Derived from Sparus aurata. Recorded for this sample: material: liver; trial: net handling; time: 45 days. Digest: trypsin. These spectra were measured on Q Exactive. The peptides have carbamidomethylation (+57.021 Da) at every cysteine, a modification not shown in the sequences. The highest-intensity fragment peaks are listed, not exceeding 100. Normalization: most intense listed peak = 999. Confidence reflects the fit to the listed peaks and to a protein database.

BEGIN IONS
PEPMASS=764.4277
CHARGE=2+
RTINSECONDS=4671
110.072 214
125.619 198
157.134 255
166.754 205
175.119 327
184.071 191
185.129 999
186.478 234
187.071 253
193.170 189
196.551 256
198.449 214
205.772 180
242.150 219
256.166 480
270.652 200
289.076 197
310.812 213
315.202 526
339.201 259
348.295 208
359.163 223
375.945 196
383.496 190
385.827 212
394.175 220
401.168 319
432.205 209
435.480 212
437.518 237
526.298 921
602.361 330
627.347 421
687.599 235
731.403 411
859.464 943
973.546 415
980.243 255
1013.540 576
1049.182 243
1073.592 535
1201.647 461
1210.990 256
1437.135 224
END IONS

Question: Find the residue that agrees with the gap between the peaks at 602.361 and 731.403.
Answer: The spacing comes out at 129.042. That corresponds to glutamate (E), residue mass 129.043.

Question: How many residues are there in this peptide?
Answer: Residues: 15.

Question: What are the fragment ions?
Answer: 157.134 a2, 175.119 y1, 185.129 b2, 256.166 b3, 602.361 y5, 731.403 y6, 859.464 y7, 1073.592 y9, 1201.647 y11

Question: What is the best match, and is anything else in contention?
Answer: LAAAGATIQELNTVR, probability 99%

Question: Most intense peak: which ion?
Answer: m/z 185.129, ion b2, the first 2 residues (LA), charge 1+.